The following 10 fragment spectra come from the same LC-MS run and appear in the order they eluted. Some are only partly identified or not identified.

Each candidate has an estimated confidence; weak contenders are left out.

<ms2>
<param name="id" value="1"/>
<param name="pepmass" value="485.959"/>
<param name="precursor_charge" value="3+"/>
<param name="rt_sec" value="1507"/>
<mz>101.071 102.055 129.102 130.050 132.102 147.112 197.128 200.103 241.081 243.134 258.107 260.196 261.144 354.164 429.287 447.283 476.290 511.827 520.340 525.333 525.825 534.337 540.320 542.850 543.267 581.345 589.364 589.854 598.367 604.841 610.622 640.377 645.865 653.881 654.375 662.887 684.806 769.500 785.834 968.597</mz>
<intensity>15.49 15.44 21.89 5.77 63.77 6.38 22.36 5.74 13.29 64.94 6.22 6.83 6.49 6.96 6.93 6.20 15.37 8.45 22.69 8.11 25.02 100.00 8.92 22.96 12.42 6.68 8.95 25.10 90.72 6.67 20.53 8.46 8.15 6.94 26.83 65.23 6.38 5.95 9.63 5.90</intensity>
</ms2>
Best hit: KRKKLDAQVQEL
Confidence: 0.90
Calculated monoisotopic mass: 1454.8569 Da; Bonds covered: 5 of 11; Observed mass: 1454.855 Da; Order not fixed by the main ion series: K1-D6, A7-Q8
What each peak is: 534.337 b9²⁺, 598.367 b10²⁺, 662.887 b11²⁺, 243.134 y2-H2O, 132.102 y1, 654.375 b11-NH3²⁺, 589.854 b10-NH3²⁺, 525.825 b9-NH3²⁺, 101.071 imm(Q), 102.055 imm(E), 476.290 b8-NH3²⁺, 589.364 b10-H2O²⁺, 525.333 b9-H2O²⁺, 653.881 b11-H2O²⁺, 261.144 y2, 258.107 int(QE), 769.500 b6, 968.597 b8, 200.103 int(AQ)

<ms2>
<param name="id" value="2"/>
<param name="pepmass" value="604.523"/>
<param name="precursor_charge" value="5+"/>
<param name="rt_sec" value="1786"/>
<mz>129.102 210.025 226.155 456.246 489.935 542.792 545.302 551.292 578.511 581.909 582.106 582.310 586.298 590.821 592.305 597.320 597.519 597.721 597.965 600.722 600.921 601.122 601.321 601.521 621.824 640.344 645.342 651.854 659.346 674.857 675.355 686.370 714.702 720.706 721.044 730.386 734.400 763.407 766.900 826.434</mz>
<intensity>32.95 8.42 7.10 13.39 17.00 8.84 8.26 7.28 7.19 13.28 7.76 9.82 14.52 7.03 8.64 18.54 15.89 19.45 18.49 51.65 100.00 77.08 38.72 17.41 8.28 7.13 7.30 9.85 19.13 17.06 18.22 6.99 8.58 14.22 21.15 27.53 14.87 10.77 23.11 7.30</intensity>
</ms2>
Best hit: ERERRLPSSPASPSPKGTPEKANERAGL isolated at M+1
Confidence: 0.90
Calculated monoisotopic mass: 3016.5802 Da; Bonds covered: 10 of 27; Observed mass: 3017.579 Da (M+1 peak); Order not fixed by the main ion series: R2-A11, P13-S14, P15-K16, G17-T18, P19-E20, E24-L28
What each peak is: 600.921 p-NH3⁵⁺, 601.122 p-NH3⁵⁺ iso1, 600.722 p-H2O⁵⁺, 601.321 p-NH3⁵⁺ iso2, 730.386 y7, 766.900 b14-H2O²⁺, 721.044 b20³⁺ iso1, 659.346 y6, 675.355 b12-NH3²⁺, 601.521 p-NH3⁵⁺ iso3, 674.857 b12-H2O²⁺, 489.935 y14³⁺, 734.400 y14²⁺, 720.706 b20³⁺, 456.246 b12³⁺, 763.407 b21³⁺, 542.792 y10²⁺, 621.824 y12²⁺, 545.302 y5, 826.434 y16²⁺, 645.342 b18³⁺, 551.292 y16³⁺, 578.511 y27⁵⁺, 640.344 b11²⁺, 226.155 int(PK)

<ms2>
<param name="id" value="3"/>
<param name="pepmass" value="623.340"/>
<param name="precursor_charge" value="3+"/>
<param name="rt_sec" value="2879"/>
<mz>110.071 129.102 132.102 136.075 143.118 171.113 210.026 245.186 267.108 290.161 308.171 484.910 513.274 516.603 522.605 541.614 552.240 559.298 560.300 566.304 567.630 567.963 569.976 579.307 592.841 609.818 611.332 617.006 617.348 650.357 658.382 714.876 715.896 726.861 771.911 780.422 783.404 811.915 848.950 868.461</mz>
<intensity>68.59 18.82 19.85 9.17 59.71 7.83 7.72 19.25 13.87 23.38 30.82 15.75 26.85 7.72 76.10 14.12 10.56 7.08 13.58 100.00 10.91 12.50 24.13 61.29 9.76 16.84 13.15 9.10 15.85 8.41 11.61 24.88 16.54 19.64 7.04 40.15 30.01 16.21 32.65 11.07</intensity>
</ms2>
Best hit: GIHEDSQNRKKLSELL isolated at M+1
Confidence: 0.90
Calculated monoisotopic mass: 1865.9959 Da; Bonds covered: 6 of 15; Observed mass: 1866.998 Da (M+1 peak); Order not fixed by the main ion series: G1-I2, S6-E14
What each peak is: 566.304 y14³⁺, 110.071 imm(H), 143.118 a2, 780.422 y13²⁺, 848.950 y14²⁺, 308.171 b3, 290.161 b3-H2O, 132.102 y1, 245.186 y2, 715.896 y12²⁺, 811.915 b14²⁺, 267.108 int(HE), 658.382 y11²⁺, 868.461 b15²⁺, 552.240 b5, 617.006 p-H2O³⁺, 171.113 b2, 771.911 y13-NH3²⁺

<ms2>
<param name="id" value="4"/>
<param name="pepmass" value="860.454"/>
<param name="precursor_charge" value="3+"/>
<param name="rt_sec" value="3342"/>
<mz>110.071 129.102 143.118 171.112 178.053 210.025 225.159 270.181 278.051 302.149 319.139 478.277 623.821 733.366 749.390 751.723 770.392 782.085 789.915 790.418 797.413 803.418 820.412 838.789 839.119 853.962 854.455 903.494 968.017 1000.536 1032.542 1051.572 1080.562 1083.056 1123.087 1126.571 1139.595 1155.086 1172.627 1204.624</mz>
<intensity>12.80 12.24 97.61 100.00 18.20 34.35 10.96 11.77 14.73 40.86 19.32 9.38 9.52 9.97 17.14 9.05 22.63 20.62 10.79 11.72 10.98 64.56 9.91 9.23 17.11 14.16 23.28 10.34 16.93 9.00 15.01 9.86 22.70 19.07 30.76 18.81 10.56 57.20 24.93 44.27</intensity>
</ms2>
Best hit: AVVGSTEEVKIGNKM[+15.9949]AKARQYPW isolated at M+1
Confidence: 0.99
Calculated monoisotopic mass: 2577.3373 Da; Bonds covered: 12 of 22; Observed mass: 2578.340 Da (M+1 peak); Order not fixed by the main ion series: A1-V2, G12-K17, A18-Y21, P22-W23
What each peak is: 171.112 b2, 143.118 a2, 803.418 y21³⁺, 1155.086 y20²⁺, 1204.624 y21²⁺, 302.149 y2, 1123.087 y20-CH4SO²⁺, 1172.627 y21-CH4SO²⁺, 854.455 p-NH3³⁺, 770.392 y20³⁺, 1083.056 y18²⁺, 1126.571 y19²⁺, 839.119 p-CH4SO³⁺ iso1, 968.017 y16²⁺, 1032.542 y17²⁺, 853.962 y14²⁺, 270.181 b3, 790.418 y13²⁺ iso1, 789.915 y13²⁺, 903.494 y15²⁺, 733.366 y12²⁺, 820.412 y6, 838.789 p-CH4SO³⁺, 1000.536 b10

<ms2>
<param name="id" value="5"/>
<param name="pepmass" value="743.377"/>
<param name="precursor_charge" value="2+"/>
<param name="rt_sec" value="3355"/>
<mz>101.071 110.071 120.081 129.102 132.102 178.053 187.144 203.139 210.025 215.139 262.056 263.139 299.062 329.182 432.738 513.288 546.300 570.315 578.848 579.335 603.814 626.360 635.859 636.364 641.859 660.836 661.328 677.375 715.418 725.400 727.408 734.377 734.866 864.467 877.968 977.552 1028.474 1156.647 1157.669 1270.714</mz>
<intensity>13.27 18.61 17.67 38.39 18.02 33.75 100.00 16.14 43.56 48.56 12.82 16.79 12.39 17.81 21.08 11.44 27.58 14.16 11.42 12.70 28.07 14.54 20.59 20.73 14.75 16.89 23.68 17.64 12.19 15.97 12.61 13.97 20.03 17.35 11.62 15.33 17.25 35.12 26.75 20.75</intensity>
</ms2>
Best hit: AVDRAITHLNN[+0.9840]NF
Confidence: 0.80
Could also be: AVDRAITHLNNN[+0.9840]F - 0.10; AVDRAITHLN[+0.9840]NNF - 0.05
Localization is not certain.
Observed mass: 1484.739 Da
What each peak is (top candidate): 603.814 b11²⁺, 546.300 b10²⁺, 432.738 b8²⁺, 734.866 p-NH3²⁺, 110.071 imm(H), 120.081 imm(F), 864.467 b8, 660.836 b12²⁺, 977.552 b9, 626.360 b6, 727.408 b7

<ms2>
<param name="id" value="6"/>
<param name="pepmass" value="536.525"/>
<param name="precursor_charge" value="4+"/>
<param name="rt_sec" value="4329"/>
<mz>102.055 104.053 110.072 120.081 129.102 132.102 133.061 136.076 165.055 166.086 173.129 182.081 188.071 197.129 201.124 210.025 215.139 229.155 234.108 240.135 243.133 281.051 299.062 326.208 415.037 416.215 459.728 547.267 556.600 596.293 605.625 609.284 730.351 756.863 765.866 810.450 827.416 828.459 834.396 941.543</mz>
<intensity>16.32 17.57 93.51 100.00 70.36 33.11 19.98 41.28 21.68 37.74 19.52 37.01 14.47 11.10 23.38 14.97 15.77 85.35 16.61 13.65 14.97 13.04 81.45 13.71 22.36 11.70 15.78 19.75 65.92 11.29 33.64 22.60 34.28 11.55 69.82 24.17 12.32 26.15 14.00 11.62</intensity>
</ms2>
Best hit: RAISHEHSPSDLEAHFVPL isolated at M+1
Confidence: 0.99
Calculated monoisotopic mass: 2141.0654 Da; Bonds covered: 9 of 18; Observed mass: 2142.071 Da (M+1 peak); Order not fixed by the main ion series: R1-H7, P9-D11, L12-E13
What each peak is: 120.081 imm(F), 110.072 imm(H), 229.155 y2, 765.866 b14²⁺, 556.600 b15³⁺, 730.351 b13²⁺, 605.625 b16³⁺, 132.102 y1, 201.124 int(IS), 609.284 b11²⁺, 173.129 int(IS-CO), 102.055 imm(E), 459.728 b8²⁺, 215.139 int(LE-CO), 243.133 int(LE), 834.396 b15²⁺, 416.215 b7²⁺, 756.863 b14-H2O²⁺, 197.129 int(VP)

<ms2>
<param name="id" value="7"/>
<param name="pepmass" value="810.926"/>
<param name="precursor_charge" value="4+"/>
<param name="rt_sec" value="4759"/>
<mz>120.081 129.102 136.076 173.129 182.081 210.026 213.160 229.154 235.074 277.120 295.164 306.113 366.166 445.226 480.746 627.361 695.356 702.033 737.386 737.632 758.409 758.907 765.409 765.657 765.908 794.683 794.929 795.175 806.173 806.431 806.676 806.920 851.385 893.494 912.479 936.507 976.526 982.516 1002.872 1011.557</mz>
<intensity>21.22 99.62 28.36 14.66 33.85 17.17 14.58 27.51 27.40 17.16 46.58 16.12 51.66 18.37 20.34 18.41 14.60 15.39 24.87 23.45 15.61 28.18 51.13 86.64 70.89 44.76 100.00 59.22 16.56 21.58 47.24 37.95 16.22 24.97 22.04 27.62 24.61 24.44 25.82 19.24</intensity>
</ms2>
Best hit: SM[+15.9949]AKEGVVAAAEKTKQGVTEAAEKTKEGVLY isolated at M+1
Confidence: 0.90
Calculated monoisotopic mass: 3238.6755 Da; Bonds covered: 8 of 30; Observed mass: 3239.675 Da (M+1 peak); Order not fixed by the main ion series: S1-M2, K4-A9, A11-K13, K15-V29
What each peak is: 806.676 p-NH3⁴⁺ iso1, 295.164 y2, 806.920 p-NH3⁴⁺ iso2, 182.081 y1, 136.076 imm(Y), 235.074 b2, 976.526 y18²⁺, 982.516 b29³⁺, 806.431 p-NH3⁴⁺, 480.746 b10²⁺, 445.226 b9²⁺, 806.173 p-H2O⁴⁺, 306.113 b3, 695.356 b14²⁺

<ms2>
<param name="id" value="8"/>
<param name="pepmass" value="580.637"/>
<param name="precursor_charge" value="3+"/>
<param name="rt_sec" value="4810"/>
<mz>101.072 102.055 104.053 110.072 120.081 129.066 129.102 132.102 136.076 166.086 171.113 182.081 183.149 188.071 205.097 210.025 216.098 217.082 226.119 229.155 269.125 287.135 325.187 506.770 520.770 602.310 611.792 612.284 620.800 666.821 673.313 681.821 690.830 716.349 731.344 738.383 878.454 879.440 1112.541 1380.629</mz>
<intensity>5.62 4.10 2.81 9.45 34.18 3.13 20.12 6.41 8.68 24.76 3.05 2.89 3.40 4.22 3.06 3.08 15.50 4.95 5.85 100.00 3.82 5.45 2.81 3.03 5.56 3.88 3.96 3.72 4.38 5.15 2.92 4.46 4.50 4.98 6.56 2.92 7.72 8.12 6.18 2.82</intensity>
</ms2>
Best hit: TNAN[+0.9840]TPDRLQQASLPL
Confidence: 0.70
Could also be: TNANTPDRLQ[+0.9840]QASLPL - 0.10
Localization is not certain.
Observed mass: 1738.889 Da
What each peak is (top candidate): 229.155 y2, 216.098 b2, 132.102 y1, 1112.541 b10, 101.072 imm(Q), 287.135 b3, 217.082 int(N[+0.9840]T), 690.830 b13-H2O²⁺, 620.800 b11²⁺, 611.792 b11-H2O²⁺, 269.125 b3-H2O, 612.284 b11-NH3²⁺

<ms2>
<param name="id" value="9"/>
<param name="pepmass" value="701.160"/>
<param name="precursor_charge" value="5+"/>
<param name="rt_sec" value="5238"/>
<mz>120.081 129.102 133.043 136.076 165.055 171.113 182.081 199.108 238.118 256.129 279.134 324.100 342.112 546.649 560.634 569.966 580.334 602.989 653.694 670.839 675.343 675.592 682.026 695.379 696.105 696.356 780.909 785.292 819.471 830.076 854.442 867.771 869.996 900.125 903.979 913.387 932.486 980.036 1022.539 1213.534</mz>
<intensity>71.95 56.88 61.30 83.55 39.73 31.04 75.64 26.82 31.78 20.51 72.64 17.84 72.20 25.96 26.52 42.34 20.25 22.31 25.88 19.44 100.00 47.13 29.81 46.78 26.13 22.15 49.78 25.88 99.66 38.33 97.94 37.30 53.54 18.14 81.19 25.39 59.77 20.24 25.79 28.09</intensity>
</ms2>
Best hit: DGRKIKVKGYEN[+0.9840]GNFVGPTIISNVKPNMTC[+57.0215]Y isolated at M+1
Confidence: 0.90
Calculated monoisotopic mass: 3499.7592 Da; Bonds covered: 10 of 30; Observed mass: 3500.764 Da (M+1 peak); Order not fixed by the main ion series: D1-N12, G13-N14, P18-I21, S22-V24, P26-T29
What each peak is: 854.442 b15²⁺, 136.076 imm(Y), 903.979 b16²⁺, 182.081 y1, 342.112 y2, 120.081 imm(F), 133.043 imm(C(cam)), 932.486 b17²⁺, 780.909 b14²⁺, 695.379 b12²⁺, 569.966 b15³⁺, 238.118 int(GPT-H2O), 171.113 int(PT-CO), 1213.534 y10, 199.108 int(PT), 785.292 y6, 1022.539 b19-H2O²⁺, 913.387 y7, 602.989 b16³⁺, 256.129 int(GPT), 324.100 y2-H2O

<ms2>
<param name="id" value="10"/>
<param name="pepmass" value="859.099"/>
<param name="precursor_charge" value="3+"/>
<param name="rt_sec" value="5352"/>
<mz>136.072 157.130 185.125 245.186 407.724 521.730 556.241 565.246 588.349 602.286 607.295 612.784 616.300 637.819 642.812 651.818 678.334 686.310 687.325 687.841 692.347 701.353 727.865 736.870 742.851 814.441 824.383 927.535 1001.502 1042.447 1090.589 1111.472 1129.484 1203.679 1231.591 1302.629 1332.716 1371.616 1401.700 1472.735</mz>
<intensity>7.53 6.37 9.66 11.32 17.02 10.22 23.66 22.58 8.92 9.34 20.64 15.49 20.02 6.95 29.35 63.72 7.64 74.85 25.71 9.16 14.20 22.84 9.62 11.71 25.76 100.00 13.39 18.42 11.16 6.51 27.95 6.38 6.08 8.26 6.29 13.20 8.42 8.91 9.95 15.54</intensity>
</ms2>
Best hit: RHSSATESADSIEIYIPEAQTRL isolated at M+1
Confidence: 0.90
Calculated monoisotopic mass: 2573.2722 Da; Bonds covered: 8 of 22; Observed mass: 2574.275 Da (M+1 peak); Order not fixed by the main ion series: R1-D10, P17-E18, A19-L23
What each peak is: 814.441 y7, 686.310 b13²⁺, 1090.589 y9, 742.851 b14²⁺, 556.241 b11-H2O²⁺, 565.246 b11²⁺, 407.724 y7²⁺, 612.784 b12-H2O²⁺, 824.383 b15²⁺, 521.730 b10²⁺, 588.349 y5, 1371.616 b13, 1332.716 y11, 1203.679 y10, 1042.447 b10, 1111.472 b11-H2O, 1129.484 b11

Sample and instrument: Material from Homo sapiens was analysed. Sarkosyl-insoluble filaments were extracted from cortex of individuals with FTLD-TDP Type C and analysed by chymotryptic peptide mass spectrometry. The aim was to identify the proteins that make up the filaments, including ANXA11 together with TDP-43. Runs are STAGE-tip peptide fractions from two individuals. Sample details: material: prefrontal cortex, sarkosyl-insoluble filament extract; clinical group: FTLD-TDP type C; extract: sarkosyl-insoluble, chymotrypsin digest; fraction: 3. Protein digestion was performed with chymotrypsin. Data were collected with HCD fragmentation on Q Exactive Plus.